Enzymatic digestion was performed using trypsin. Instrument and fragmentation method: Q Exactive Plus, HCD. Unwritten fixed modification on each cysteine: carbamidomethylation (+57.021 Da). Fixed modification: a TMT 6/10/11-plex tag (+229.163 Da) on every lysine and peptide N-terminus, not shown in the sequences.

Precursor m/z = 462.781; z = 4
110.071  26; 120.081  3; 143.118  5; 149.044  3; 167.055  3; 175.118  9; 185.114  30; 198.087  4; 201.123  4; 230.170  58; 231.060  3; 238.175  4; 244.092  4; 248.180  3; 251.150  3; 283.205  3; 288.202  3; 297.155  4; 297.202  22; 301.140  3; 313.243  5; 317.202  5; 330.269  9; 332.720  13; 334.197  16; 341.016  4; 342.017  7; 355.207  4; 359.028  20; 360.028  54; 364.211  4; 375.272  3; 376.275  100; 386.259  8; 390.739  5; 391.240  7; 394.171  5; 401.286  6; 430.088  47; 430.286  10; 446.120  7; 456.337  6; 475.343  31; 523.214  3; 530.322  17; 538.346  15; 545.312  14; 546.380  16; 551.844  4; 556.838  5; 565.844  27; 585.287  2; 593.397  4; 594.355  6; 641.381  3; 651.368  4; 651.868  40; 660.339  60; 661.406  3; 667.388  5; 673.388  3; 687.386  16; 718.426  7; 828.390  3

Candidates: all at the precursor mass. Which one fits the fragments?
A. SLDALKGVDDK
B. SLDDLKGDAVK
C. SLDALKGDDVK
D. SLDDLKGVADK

Best fit: B
Ion matches (b and y): 4 for A, 15 for B, 7 for C and 10 for D.

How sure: 99%
Peak annotations:
| m/z | ion |
|---|---|
| 376.28 | y1 |
| 660.34 | b4 |
| 230.17 | cleaved tag |
| 651.87 | b8^2+ |
| 475.34 | y2 |
| 565.84 | b6^2+ |
| 687.39 | b9^2+ |
| 546.38 | y3 |
| 538.35 | y6^2+ |
| 545.31 | b3 |
| 430.29 | b2 |
| 718.43 | y5 |
| 594.36 | b7^2+ |
| 317.20 | b1 |
| 556.84 | b6-18^2+ |
| 244.09 | internal GDA |
| 238.18 | y2^2+ |
| 661.41 | y4 |
| 231.06 | internal DD |